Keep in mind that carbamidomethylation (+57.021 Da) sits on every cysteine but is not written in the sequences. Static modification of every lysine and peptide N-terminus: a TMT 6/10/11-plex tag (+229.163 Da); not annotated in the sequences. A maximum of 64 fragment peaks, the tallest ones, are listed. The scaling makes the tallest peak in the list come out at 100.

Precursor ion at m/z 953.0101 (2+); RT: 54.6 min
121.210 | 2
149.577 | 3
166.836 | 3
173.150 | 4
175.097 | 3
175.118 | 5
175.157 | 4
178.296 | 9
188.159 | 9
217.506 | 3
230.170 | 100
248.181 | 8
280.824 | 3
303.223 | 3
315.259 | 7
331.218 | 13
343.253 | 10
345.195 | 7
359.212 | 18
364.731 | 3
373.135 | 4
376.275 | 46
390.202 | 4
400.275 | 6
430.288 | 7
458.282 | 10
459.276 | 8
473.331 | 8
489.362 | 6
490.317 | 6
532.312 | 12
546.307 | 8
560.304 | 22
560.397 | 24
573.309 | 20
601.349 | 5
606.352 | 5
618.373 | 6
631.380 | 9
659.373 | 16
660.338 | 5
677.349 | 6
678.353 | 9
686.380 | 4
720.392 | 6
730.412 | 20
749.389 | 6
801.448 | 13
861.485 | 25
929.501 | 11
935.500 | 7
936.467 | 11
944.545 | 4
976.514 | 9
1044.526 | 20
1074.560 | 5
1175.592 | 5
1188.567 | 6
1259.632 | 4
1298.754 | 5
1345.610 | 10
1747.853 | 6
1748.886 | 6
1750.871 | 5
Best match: LGCVAAQN[Deamidated]GEDAIK
Certainty: 0.99
Calculated mass: 1904.0079 Da | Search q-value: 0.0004 | Source protein: Protein kinase C epsilon type (Prkce, P16054) | Residues: 650-663 | Species: Mus musculus | Precursor neutral mass: 1904.006 Da | Order not shown by the fragments: G9-D11
Fragment ions:
121.210 | 2 (?)
149.577 | 3 (?)
166.836 | 3 (?)
173.150 | 4 (?)
175.097 | 3 (?)
175.118 | 5 (?)
175.157 | 4 (?)
178.296 | 9 (?)
188.159 | 9 (?)
217.506 | 3 (?)
230.170 | 100 (tag ion)
248.181 | 8 (?)
280.824 | 3 (?)
303.223 | 3 (?)
315.259 | 7 (a1)
331.218 | 13 (?)
343.253 | 10 (b1)
345.195 | 7 (?)
359.212 | 18 (?)
364.731 | 3 (?)
373.135 | 4 (internal GEDA)
376.275 | 46 (y1)
390.202 | 4 (?)
400.275 | 6 (b2)
430.288 | 7 (?)
458.282 | 10 (?)
459.276 | 8 (?)
473.331 | 8 (?)
489.362 | 6 (y2)
490.317 | 6 (?)
532.312 | 12 (a3)
546.307 | 8 (?)
560.304 | 22 (b3)
560.397 | 24 (y3)
573.309 | 20 (?)
601.349 | 5 (?)
606.352 | 5 (?)
618.373 | 6 (?)
631.380 | 9 (a4)
659.373 | 16 (b4)
660.338 | 5 (?)
677.349 | 6 (?)
678.353 | 9 (?)
686.380 | 4 (?)
720.392 | 6 (?)
730.412 | 20 (b5)
749.389 | 6 (?)
801.448 | 13 (b6)
861.485 | 25 (y6)
929.501 | 11 (b7)
935.500 | 7 (?)
936.467 | 11 (?)
944.545 | 4 (?)
976.514 | 9 (y7)
1044.526 | 20 (b8)
1074.560 | 5 (?)
1175.592 | 5 (?)
1188.567 | 6 (?)
1259.632 | 4 (?)
1298.754 | 5 (?)
1345.610 | 10 (b11)
1747.853 | 6 (?)
1748.886 | 6 (?)
1750.871 | 5 (?)

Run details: Species in the dataset: Homo sapiens and Mus musculus. Sample details: method: TMT isobaric labelling, high pH reversed-phase fractionation, nanoLC-MS/MS DDA; fraction: fraction 10. Proteins were digested with trypsin. Which fragmentation method? HCD.